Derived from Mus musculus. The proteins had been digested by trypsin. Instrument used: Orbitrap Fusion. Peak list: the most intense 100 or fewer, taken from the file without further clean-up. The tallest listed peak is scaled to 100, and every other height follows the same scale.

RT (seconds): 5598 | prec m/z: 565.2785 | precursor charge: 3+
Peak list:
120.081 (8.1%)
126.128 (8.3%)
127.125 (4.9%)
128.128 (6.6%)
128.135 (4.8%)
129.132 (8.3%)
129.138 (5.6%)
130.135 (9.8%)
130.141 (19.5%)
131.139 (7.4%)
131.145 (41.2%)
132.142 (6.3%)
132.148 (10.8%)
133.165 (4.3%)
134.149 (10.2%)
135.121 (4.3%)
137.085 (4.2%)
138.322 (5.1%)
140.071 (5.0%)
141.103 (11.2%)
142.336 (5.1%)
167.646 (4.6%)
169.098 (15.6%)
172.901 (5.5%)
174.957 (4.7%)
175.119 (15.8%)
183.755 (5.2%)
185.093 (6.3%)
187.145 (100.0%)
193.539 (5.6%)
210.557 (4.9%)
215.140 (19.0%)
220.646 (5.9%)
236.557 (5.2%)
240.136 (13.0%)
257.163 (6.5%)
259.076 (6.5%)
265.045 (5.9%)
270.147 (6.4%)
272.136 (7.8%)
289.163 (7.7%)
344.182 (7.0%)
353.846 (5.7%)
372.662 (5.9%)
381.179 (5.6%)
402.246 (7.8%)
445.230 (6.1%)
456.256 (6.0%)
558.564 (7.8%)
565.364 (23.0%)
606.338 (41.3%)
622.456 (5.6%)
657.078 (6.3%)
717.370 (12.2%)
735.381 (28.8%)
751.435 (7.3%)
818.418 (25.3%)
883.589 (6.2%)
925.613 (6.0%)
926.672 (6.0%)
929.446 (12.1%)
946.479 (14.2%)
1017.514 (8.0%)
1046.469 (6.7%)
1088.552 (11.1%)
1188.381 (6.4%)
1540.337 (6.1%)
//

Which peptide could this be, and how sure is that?
  TLETPAAQM[+15.9949]EGFLNR (98%)

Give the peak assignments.
120.081 → imm F
126.128 → tag reporter
127.125 → tag reporter
128.128 → tag reporter
128.135 → tag reporter
129.132 → tag reporter
129.138 → tag reporter
130.135 → tag reporter
130.141 → tag reporter
131.139 → tag reporter
131.145 → tag reporter
132.142 → tag reporter
132.148 → tag reporter
134.149 → tag reporter
141.103 → internal-PA-CO
169.098 → internal-PA
175.119 → y1
187.145 → a2
215.140 → b2
240.136 → internal-PAA
270.147 → internal-TPA
272.136 → y2-NH3
289.163 → y2
344.182 → b3
402.246 → y3
445.230 → b4
606.338 → y5
717.370 → y6-H2O
735.381 → y6
818.418 → y7-CH4SO
946.479 → y8-CH4SO
1017.514 → y9-CH4SO
1088.552 → y10-CH4SO